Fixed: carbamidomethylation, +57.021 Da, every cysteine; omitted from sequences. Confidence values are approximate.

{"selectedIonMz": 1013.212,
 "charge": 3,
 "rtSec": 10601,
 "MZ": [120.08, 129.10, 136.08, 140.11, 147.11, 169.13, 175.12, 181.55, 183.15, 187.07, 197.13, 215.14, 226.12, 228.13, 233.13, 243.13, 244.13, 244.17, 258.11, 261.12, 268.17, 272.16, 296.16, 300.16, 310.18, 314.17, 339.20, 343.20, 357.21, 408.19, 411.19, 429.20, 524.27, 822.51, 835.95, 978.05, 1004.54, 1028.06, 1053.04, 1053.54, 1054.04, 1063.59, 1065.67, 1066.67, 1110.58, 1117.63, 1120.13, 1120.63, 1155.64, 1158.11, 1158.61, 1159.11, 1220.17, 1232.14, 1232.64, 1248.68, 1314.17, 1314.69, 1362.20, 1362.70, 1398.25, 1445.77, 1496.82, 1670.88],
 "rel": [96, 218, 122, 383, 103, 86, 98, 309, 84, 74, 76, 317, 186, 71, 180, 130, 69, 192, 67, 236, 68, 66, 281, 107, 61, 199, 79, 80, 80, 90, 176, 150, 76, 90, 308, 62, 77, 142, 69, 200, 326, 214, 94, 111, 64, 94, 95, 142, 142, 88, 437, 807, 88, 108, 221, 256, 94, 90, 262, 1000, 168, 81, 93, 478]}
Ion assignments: 1670.88 = y13; 215.14 = a2; 835.95 = y13^2; 296.16 = b3-H2O; 1248.68 = y22^2; 129.10 = y1-H2O; 1063.59 = y18^2; 314.17 = b3; 226.12 = int(ATA-H2O); 411.19 = b4-H2O; 1398.25 = y25^2; 429.20 = b4; 1028.06 = y17^2; 1120.63 = y19^2+i; 1155.64 = y20^2; 243.13 = b2; 300.16 = int(IAD); 147.11 = y1; 1120.13 = y19^2; 1220.17 = y21^2; 1445.77 = y11; 357.21 = int(ALAT); 343.20 = int(ATAV); 339.20 = int(IPQ); 524.27 = b5-H2O; 244.13 = int(ATA); 258.11 = int(GEA); 272.16 = int(TAV)
Leading candidate: EIADLGEALATAVIPQWQKDELRETLK
Conf.: fairly confident, 90%
Formula: C135H221N35O44 | Bond coverage: 12 of 26 | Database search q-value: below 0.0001 | From protein: Alanine--tRNA ligase, cytoplasmic (AARS1, P49588) | Organism: Homo sapiens | Residues the ladder does not order: E1-I2, T11-I14, P15-Q16, W17-L26

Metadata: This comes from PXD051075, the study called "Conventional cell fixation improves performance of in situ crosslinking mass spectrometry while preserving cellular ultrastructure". The study's record names Escherichia coli and Homo sapiens. The sample: strain: A549; material: cells; treatment: no fixation; dose: 1 mM labeling reagent; time: 30 min labeling; medium: Ham's F-12K with 10% FBS. Digestion was done with trypsin. Mass spectrometer: Orbitrap Eclipse. Fragmentation method: HCD.